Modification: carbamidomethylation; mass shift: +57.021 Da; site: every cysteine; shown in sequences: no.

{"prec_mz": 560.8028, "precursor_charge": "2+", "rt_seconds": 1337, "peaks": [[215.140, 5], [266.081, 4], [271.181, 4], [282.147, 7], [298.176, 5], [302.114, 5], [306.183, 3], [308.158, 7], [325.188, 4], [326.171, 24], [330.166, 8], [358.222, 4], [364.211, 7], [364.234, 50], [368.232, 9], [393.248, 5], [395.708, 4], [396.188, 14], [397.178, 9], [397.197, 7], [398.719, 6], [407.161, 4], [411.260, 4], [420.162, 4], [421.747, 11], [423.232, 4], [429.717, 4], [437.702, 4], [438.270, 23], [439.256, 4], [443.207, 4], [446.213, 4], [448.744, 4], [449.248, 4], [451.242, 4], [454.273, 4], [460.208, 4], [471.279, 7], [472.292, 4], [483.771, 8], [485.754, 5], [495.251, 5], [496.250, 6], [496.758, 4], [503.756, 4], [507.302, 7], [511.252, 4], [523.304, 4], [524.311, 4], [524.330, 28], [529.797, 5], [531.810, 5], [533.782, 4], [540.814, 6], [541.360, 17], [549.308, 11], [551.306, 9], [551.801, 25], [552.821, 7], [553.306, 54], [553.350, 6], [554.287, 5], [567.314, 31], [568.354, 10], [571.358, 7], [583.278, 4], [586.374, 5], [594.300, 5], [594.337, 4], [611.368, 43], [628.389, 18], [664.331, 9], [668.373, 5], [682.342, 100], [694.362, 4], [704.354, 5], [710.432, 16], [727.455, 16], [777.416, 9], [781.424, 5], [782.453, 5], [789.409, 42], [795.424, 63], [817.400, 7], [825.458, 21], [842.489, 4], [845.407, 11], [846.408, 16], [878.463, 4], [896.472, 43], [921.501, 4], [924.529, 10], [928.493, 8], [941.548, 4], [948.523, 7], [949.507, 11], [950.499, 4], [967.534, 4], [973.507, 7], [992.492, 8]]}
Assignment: [Gln->pyro-Glu]-QLTLDEYKK 0.95
Modified residues: cyclisation to pyroglutamate on the N-terminus | Matched intensity: 33% | Cleavages seen: 5 of 8 | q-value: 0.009 | Order not fixed by the main ion series: Q1-L2, Y7-K9
Peak assignments: y(5) (682.342) | y(6) (795.424) | y(7) (896.472) | y(4) (567.314) | b(3) (326.171) | y(3) (438.270) | y(4)-H2O (549.308) | y(5)-H2O (664.331) | y(6)-H2O (777.416) | int. TLD (330.166) | b(3)-H2O (308.158) | a(3) (298.176) | b(5) (554.287) | y(7)++ 13C (449.248) | y(7)++ (448.744) | b(4) (439.256) | a(4) (411.260) | y(7)-H2O (878.463)

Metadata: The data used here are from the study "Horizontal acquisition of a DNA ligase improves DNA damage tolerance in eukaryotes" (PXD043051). organism=Adineta vaga. The sample: material: whole animal soluble protein extract. The enzyme used for digestion was trypsin. Measurements were performed with timsTOF Pro as the instrument.